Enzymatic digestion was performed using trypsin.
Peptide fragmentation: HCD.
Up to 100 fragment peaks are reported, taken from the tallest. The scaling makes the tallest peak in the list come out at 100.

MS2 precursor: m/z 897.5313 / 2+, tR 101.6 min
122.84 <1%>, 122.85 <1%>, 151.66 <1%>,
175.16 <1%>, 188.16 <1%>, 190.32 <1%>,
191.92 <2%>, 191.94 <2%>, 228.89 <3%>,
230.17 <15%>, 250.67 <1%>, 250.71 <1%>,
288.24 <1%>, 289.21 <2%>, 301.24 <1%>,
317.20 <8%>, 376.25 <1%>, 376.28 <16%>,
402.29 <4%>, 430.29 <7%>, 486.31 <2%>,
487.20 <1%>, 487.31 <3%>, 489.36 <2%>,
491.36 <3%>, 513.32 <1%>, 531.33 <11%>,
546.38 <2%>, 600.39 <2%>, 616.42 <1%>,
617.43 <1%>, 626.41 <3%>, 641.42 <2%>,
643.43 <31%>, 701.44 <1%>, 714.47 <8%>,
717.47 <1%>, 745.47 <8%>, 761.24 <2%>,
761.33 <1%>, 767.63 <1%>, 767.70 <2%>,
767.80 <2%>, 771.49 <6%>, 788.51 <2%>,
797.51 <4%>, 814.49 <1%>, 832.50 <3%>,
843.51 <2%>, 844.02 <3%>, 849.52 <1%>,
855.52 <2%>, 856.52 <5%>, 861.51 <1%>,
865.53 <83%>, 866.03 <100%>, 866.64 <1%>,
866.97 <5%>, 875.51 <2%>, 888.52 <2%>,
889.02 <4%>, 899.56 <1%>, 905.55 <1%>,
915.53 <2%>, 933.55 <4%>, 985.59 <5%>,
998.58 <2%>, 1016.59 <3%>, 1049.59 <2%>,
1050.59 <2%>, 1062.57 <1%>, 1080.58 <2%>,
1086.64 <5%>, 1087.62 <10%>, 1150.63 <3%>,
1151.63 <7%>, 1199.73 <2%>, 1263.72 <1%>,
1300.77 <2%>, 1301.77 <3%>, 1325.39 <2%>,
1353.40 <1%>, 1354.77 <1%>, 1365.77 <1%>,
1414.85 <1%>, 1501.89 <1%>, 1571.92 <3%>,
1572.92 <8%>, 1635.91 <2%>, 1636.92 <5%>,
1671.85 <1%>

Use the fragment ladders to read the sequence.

A precursor at m/z 897.5313 with charge 2+ means a neutral mass of 1793.048 Da.

Here is the y series, read from the C-terminus and starting from water plus a proton (19.018):
y1 376.28: +357.26 = K(+229.16)
y2 489.36: +113.08 = L/I
y3 546.38: +57.02 = G
y4 643.43: +97.05 = P
y5 714.47: +71.04 = A
y6 861.51: +147.04 = M(+15.99)
y8 1049.59: +188.08 = a gap (could be G + M, or S + T, in either order)
y9 1150.63: +101.04 = T
y10 1263.72: +113.09 = L/I
From the last y ion to the intact peptide (MH+): 530.34 = a gap that this step does not resolve

b-ion series, N-terminus onward, starting at 1.007 (a proton):
b1 317.20: +316.19 = S with the terminal +229.16
b2 430.29: +113.09 = L/I
b3 531.33: +101.04 = T
b5 745.47: +214.14 = a gap (could be L/I + T, in either order)
b6 832.50: +87.03 = S
b7 933.55: +101.05 = T
b8 1080.58: +147.03 = M(+15.99)
b9 1151.63: +71.05 = A

Record: peptide (tmt)-SLTLTSTM(ox)APGIK(tmt), matched; mass 1793.037 Da, calculated. The steps do not tell L from I, so the letters chosen there are not shown by the ladders.

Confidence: 99%
Peak annotations: 230.17 cleaved tag, 289.21 a1, 317.20 b1, 376.28 y1, 402.29 a2, 430.29 b2, 489.36 y2, 513.32 b3-H2O, 531.33 b3, 546.38 y3, 626.41 b4-H2O, 643.43 y4, 714.47 y5, 717.47 a5, 745.47 b5, 797.51 y6-CH4SO, 814.49 b6-H2O, 832.50 b6, 861.51 y6, 865.53 p-CH4SO²⁺, 866.03 p-CH4SO²⁺ 13C, 888.52 p-H2O²⁺, 889.02 p-NH3²⁺, 905.55 a7, 915.53 b7-H2O, 933.55 b7, 985.59 y8-CH4SO, 1016.59 b8-CH4SO, 1049.59 y8, 1050.59 y8 13C, 1062.57 b8-H2O, 1080.58 b8, 1086.64 y9-CH4SO, 1087.62 b9-CH4SO, 1150.63 y9, 1151.63 b9, 1199.73 y10-CH4SO, 1263.72 y10, 1300.77 y11-CH4SO, 1301.77 y11-CH4SO 13C, 1354.77 b12-CH4SO